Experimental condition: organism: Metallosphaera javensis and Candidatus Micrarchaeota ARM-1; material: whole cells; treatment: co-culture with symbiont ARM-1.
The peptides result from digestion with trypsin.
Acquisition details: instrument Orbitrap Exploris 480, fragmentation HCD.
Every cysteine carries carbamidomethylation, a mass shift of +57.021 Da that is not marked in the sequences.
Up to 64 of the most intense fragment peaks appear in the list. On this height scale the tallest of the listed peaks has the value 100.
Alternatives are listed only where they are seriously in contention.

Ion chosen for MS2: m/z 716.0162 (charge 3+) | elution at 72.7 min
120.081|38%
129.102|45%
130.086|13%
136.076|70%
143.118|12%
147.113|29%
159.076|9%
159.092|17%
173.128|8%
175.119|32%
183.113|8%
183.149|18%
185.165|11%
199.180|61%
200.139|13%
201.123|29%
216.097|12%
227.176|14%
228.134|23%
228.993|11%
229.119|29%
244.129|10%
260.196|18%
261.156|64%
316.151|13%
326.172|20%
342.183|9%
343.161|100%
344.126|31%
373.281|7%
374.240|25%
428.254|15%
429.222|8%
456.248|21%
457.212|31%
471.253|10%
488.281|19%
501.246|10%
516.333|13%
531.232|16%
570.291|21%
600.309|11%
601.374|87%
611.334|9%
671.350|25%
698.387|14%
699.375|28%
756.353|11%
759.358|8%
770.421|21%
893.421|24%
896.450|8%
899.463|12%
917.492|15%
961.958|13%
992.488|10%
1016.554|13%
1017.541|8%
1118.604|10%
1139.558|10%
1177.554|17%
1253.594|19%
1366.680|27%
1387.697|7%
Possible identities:
1) SQTDDLVPLDYEVAVYYR, 99%
Intensity explained: 16%; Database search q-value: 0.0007; Neutral mass: 2145.027 Da; Residues the ladder does not order: S1-Q2, T3-V7, P8-L9, D10-Y11
Peak annotations:
136.08: immonium Y
175.12: y1
216.10: b2
501.25: y3
600.31: y4
671.35: y5
759.36: b7
770.42: y6
899.46: y7
1177.55: y9
1387.70: y11